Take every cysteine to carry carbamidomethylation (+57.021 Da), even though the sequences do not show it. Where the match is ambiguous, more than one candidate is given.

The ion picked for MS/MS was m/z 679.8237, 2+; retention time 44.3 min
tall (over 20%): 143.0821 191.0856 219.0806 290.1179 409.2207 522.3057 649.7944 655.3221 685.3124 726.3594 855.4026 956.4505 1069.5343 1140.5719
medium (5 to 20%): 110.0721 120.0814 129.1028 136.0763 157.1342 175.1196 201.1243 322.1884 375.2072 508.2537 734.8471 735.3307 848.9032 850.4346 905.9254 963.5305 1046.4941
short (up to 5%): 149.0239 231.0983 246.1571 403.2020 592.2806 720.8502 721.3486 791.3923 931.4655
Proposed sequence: SMAITEAFGEFR
Confidence: near certain
Competing matches: none close
Modified residues: none; Chemical formula: C60H91N15O19S; Precursor mass error: -0.6 ppm; Matched intensity: 62%; Protein: Meiotic recombination protein DMC1/LIM15 homolog (DMC1, Q14565); Species: Homo sapiens; Measured neutral mass: 1357.633 Da; Residues whose order the peaks leave open: S1-M2, G9-E10
Ion assignments: 120.0814 Imm-F; 175.1196 y1; 191.0856 a2; 219.0806 b2; 231.0983 int TE; 290.1179 b3; 322.1884 y2; 375.2072 a4; 403.2020 b4; 508.2537 y4; 655.3221 y5; 726.3594 y6; 855.4026 y7; 956.4505 y8; 1069.5343 y9; 1140.5719 y10

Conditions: The sample derives from Homo sapiens. The technique used to fragment the peptides was HCD.